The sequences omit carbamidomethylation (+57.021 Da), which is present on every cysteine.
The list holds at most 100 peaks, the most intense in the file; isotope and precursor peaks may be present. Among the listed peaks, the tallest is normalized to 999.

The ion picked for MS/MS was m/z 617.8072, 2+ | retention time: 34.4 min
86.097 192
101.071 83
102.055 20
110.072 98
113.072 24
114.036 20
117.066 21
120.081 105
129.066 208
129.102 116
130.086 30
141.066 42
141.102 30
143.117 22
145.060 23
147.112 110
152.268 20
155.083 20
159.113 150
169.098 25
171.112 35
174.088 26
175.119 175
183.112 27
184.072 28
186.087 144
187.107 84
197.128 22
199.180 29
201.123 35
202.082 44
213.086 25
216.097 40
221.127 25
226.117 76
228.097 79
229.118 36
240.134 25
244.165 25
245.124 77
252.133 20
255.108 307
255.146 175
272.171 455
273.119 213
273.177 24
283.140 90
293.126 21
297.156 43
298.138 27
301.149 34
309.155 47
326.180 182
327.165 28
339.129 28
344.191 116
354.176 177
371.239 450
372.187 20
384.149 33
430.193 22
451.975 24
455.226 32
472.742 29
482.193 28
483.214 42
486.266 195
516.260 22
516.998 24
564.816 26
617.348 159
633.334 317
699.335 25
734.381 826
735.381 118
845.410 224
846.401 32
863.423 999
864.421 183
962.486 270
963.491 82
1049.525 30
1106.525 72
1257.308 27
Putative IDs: {"AGGSVETFDVPR": 0.99}
Calculated mass: 1233.5990 Da
Precursor mass error: +0.7 ppm
Explained intensity: 76%
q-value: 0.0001
Protein match: protein-serine/threonine phosphatase (TGGT1_270320, A0A125YP66)
Precursor neutral mass: 1233.600 Da
Order not shown by the fragments: A1-G2
Ion assignments: 101.071 -> a2; 102.055 -> imm. E; 117.066 -> GS-CO internal; 120.081 -> imm. F; 129.066 -> b2; 145.060 -> GS internal; 159.113 -> SV-CO internal; 169.098 -> SV-H2O internal; 175.119 -> y1; 184.072 -> GGS-H2O internal; 186.087 -> b3; 187.107 -> SV internal; 197.128 -> VP internal; 201.123 -> VE-CO internal; 202.082 -> GGS internal; 229.118 -> VE internal; 245.124 -> a4; 255.108 -> b4-H2O; 255.146 -> y2-NH3; 272.171 -> y2; 273.119 -> b4; 273.177 -> y2 M+1; 301.149 -> GGSV internal; 344.191 -> a5; 354.176 -> b5-H2O; 371.239 -> y3; 372.187 -> b5; 472.742 -> y8-H2O 2+; 483.214 -> b6-H2O; 486.266 -> y4; 516.260 -> y9-H2O 2+; 633.334 -> y5; 734.381 -> y6; 735.381 -> y6 M+1; 845.410 -> y7-H2O; 846.401 -> y7-NH3; 863.423 -> y7; 864.421 -> y7 M+1; 962.486 -> y8; 963.491 -> y8 M+1; 1049.525 -> y9

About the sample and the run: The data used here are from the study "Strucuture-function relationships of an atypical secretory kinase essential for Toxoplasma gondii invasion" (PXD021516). The biological material was derived from Toxoplasma gondii GT1. Toxoplasma gondii tachyzoites with the rhoptry kinase RON13 knocked down were compared with parental parasites. RON4 was immunoprecipitated and analysed by mass spectrometry to study the RON complex. The study aims to show how RON13 affects phosphorylation and invasion. The proteins underwent trypsin digestion. The spectra were recorded on Q Exactive Plus.